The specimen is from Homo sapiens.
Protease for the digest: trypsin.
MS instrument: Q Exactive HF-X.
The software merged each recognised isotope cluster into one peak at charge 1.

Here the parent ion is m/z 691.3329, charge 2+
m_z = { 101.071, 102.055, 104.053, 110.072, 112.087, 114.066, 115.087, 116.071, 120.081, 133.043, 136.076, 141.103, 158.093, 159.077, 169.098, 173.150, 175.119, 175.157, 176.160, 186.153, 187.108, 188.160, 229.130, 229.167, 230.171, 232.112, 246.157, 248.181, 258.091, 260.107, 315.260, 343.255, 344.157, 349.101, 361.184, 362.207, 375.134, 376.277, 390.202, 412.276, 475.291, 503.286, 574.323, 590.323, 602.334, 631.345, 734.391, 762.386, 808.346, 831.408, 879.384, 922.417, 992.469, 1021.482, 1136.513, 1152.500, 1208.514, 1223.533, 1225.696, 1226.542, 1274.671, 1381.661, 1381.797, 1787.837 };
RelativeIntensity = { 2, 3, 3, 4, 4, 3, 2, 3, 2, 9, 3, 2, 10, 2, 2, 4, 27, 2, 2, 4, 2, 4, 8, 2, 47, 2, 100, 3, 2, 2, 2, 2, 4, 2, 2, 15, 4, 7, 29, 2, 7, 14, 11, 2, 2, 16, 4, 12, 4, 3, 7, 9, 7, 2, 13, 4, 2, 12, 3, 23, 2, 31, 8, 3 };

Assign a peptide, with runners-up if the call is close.
(tmt)-C(cam)IAGMC(cam)VDAR
Confidence in the match: very high, 99%

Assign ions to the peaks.
104.053 M immonium; 112.087 R-NH3 immonium; 133.043 C(cam) immonium; 158.093 y1-NH3+; 175.119 y1+; 229.130 y2-NH3+; 230.171 intact tag; 232.112 C(cam)V-CO internal; 246.157 y2+; 260.107 C(cam)V internal; 344.157 y3-NH3+; 349.101 GMC(cam) internal; 361.184 y3+; 362.207 a1+; 375.134 C(cam)VD internal; 390.202 b1+; 475.291 a2+; 503.286 b2+; 574.323 b3+; 631.345 b4+; 734.391 a5+; 762.386 b5+; 808.346 y7+; 879.384 y8+; 922.417 b6+; 992.469 y9+; 1021.482 b7+; 1136.513 b8+; 1381.661 p+

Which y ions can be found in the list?
y1, y2, y3, y7, y8 and y9.

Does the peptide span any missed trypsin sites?
No missed sites.

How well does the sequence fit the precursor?
Theory gives m/z 691.3330; the error is then -0.2 ppm.

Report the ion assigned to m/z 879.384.
The peak at m/z 879.384 is the ion y8+, which here means the last 8 residues (AGMCVDAR), charge 1+.